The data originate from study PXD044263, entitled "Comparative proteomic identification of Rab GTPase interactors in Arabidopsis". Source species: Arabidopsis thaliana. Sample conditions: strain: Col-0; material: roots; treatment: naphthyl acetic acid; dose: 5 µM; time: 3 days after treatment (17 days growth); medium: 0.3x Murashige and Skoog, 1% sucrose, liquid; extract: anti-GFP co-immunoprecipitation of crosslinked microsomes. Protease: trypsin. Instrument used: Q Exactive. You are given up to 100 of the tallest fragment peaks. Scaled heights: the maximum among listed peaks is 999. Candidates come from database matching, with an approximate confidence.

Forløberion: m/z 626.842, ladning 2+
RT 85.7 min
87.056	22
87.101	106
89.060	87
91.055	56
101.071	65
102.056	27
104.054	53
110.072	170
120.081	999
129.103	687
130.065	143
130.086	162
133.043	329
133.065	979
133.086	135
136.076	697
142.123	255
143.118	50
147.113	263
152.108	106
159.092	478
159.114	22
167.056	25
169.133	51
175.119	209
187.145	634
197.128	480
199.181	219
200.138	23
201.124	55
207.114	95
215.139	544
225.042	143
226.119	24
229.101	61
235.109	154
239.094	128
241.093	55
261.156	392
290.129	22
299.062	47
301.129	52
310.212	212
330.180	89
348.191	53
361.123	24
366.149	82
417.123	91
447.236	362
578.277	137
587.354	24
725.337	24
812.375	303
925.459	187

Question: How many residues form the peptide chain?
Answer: Peptide length = 10 residues.

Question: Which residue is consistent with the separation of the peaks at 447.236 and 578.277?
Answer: Here the gap is 131.041, a match for methionine (M) with its residue mass of 131.040.

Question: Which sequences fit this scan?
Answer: LTILSFMWNK (firm)

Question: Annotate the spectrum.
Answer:
Imm-N: 87.056
Imm-M: 104.054
Imm-F: 120.081
y1-H2O: 129.103
y1-NH3: 130.086
y1: 147.113
Imm-W: 159.092
a2: 187.145
b2-H2O: 197.128
int(LS): 201.124
int(SF-CO): 207.114
b2: 215.139
int(SF): 235.109
y2: 261.156
int(WN): 301.129
b3-H2O: 310.212
int(LSF-H2O): 330.180
int(LSF): 348.191
int(SFM): 366.149
y3: 447.236
y4: 578.277
y5: 725.337
y6: 812.375
y7: 925.459

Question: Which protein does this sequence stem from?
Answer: Probable LRR receptor-like serine/threonine-protein kinase At1g06840 (At1g06840, C0LGD7), residues 109 to 118; number of other genes with the same peptide: 1.

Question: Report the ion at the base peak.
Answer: At m/z 120.081 the ion is Imm-F, which denotes the immonium ion of phenylalanine.

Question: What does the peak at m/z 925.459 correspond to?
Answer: m/z 925.459 represents y7, namely the last 7 residues (LSFMWNK), charge 1+.